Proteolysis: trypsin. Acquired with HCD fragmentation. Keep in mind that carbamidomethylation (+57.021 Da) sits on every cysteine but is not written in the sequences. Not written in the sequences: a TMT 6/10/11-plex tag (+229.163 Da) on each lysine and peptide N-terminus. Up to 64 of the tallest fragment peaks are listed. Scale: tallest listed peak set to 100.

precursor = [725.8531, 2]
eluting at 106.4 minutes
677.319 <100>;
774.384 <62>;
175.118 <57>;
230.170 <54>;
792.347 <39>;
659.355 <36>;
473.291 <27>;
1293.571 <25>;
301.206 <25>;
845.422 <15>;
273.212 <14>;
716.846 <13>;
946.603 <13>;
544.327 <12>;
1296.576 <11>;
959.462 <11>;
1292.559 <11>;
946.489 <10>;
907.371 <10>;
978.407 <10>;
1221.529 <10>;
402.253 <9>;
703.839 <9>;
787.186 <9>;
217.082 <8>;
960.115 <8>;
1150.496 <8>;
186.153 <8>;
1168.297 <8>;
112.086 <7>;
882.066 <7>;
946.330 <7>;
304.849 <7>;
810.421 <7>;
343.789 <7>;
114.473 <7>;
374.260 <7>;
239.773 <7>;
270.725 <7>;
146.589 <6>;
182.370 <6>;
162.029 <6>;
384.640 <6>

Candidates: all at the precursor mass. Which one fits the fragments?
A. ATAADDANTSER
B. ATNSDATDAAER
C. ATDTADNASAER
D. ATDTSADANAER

Answer: A

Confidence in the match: firm
Fragment matches:
- y1, 175.118
- y6, 677.319
- y7, 792.347
- y8, 907.371
- y9, 978.407
- y11, 1150.496
- b1, 301.206
- b2, 402.253
- b3, 473.291
- b4, 544.327
- b5, 659.355
- b6, 774.384
- b7, 845.422
- b8, 959.462
- a1, 273.212
- a2, 374.260
- parent-H2O++, 716.846
- int. SE, 217.082
- R-NH3 immonium, 112.086
- cleaved tag, 230.170